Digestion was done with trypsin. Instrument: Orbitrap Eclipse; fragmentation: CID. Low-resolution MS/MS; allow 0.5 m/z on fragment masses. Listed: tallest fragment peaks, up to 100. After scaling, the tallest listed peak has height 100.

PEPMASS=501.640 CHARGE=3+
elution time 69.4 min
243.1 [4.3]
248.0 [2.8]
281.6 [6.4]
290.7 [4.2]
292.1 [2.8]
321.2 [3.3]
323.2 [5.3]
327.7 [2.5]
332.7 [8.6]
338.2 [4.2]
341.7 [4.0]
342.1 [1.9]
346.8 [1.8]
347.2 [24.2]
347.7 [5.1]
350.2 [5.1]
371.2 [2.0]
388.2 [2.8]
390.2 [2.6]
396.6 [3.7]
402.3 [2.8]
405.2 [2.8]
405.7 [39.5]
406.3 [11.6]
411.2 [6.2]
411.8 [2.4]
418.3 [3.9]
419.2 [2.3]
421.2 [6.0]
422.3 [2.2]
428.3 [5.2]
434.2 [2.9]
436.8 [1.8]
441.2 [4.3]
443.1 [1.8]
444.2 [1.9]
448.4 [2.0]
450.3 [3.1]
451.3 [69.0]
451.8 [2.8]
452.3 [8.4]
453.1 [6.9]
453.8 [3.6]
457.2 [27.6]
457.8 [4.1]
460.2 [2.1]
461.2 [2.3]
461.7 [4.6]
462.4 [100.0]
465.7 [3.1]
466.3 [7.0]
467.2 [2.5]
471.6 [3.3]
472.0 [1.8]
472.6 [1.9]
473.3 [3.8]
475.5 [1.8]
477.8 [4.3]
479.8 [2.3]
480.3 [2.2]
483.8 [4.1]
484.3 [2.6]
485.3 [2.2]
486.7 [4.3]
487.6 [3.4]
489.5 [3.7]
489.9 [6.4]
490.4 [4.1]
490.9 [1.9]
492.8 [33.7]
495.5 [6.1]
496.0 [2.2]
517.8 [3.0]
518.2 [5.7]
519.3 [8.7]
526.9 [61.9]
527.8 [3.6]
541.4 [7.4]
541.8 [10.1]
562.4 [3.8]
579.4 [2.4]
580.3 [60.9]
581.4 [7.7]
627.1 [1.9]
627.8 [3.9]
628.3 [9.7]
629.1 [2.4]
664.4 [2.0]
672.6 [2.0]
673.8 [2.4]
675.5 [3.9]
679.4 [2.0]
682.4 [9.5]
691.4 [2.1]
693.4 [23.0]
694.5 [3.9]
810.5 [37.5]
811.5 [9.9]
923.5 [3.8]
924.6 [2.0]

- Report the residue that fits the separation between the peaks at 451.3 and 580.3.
  Here the gap is 129.0, a match for glutamate (E) with its residue mass of 129.0.

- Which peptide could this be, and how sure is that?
  1. (+304.21)-LTYQLEK(+304.21) [99%]

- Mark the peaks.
  462.4 is b5 2+, 451.3 is y1, 526.9 is b6 2+, 580.3 is y2, 405.7 is b4 2+, 810.5 is b4, 492.8 is y5 2+, 347.2 is y3 2+, 693.4 is y3, 811.5 is b4 13C, 682.4 is b3, 519.3 is b2, 581.4 is y2 13C, 418.3 is b1, 675.5 is y3-H2O, 694.5 is y3 13C, 923.5 is b5, 562.4 is y2-H2O, 924.6 is b5 13C, 664.4 is b3-H2O

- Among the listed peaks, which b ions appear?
  b1, b2, b3, b4, b5 and b6.